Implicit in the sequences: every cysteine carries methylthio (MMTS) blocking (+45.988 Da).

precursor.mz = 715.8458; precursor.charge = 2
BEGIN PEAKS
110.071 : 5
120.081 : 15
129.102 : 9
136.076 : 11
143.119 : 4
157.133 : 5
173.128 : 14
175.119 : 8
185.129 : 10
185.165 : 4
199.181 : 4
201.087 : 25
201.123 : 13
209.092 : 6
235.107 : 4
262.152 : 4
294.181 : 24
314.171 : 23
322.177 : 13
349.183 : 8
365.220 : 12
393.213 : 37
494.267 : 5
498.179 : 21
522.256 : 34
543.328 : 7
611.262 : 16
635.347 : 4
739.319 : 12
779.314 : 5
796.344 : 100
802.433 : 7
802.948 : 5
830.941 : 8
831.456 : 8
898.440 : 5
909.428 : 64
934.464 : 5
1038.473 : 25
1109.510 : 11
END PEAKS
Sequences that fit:
- [-17.0265]-QPIAEIGQICSSR | almost certain, 99%
Modifications: cyclisation to pyroglutamate on the N-terminus; Molecular formula: C59H99N17O20S2; Error: +5.4 ppm; Explained intensity: 77%; Source protein: Cysteine desulfurase (Nfs1, Q99P39); Residues: 207-219; Organism: Rattus norvegicus
Assigned peaks: y1 +R (175.119), y2 +S (262.152), y3 +S (349.183), y4 +C (498.179), y5 +I (611.262), y6 +Q (739.319), y7 +G (796.344), y8 +I (909.428), y9 +E (1038.473), y10 +A (1109.510), b2 +[-17.0265]-QP (209.092), b3 +I (322.177), b4 +A (393.213), b5 +E (522.256), y7-NH3 (779.314), a3 (294.181), a4 (365.220), IA-CO internal (157.133), IA internal (185.129), AE internal (201.087), IAE internal (314.171)

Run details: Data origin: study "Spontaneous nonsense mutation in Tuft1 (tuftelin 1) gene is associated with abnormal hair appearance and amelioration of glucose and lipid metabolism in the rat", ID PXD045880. Sample organism: Rattus norvegicus. Recorded for this sample: strain: BXH6 recombinant inbred; material: liver; genotype: wild type. Protease for the digest: trypsin. Instrument: Orbitrap Exploris 480; fragmentation: HCD.